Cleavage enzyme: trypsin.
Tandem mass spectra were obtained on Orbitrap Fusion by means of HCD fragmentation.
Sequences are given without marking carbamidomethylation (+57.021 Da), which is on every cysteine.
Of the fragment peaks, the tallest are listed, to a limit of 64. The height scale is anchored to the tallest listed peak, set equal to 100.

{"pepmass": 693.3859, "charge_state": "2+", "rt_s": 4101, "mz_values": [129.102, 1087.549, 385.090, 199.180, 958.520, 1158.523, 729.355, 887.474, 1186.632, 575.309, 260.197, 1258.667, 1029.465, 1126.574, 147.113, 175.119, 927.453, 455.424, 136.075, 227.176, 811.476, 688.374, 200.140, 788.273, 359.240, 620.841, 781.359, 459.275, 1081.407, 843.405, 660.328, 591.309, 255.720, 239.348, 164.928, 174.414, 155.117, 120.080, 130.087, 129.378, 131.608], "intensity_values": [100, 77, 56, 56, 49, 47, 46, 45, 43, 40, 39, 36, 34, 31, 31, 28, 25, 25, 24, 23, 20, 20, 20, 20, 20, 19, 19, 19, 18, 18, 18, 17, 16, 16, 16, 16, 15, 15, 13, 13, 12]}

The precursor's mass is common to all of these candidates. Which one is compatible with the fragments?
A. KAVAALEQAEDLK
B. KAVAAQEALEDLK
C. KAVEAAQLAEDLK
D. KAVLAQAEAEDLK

Best fit: C

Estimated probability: 99%
Explained peaks: y1 147.11 | y2 260.20 | y5 575.31 | y8 887.47 | y9 958.52 | y10 1087.55 | y11 1186.63 | b2 200.14 | b8 811.48 | b11 1126.57 | y1-18 129.10 | y1-17 130.09